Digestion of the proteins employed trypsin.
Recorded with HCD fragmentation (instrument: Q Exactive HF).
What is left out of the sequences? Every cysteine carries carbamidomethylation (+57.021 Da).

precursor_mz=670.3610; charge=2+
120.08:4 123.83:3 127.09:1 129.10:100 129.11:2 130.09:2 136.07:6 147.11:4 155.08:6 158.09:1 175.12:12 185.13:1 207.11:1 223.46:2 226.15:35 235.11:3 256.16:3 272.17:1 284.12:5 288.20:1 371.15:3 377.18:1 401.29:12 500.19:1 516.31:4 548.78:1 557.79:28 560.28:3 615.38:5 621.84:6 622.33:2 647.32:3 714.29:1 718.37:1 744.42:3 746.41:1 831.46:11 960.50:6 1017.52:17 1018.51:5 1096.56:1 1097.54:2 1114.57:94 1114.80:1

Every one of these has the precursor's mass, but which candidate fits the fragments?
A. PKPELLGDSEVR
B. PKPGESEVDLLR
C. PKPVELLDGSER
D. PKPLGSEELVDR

B, namely PKPGESEVDLLR.

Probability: 99%
Peak labels:
- 175.12: y1
- 288.20: y2
- 401.29: y3
- 516.31: y4
- 615.38: y5
- 744.42: y6
- 831.46: y7
- 960.50: y8
- 1017.52: y9
- 1114.57: y10
- 557.79: y10++
- 621.84: y11++
- 226.15: b2
- 158.09: y1-NH3
- 1096.56: y10-H2O
- 1097.54: y10-NH3
- 548.78: y10-H2O++
- 127.09: internal-PG-CO
- 155.08: internal-PG
- 284.12: internal-PGE
- 371.15: internal-PGES
- 500.19: internal-PGESE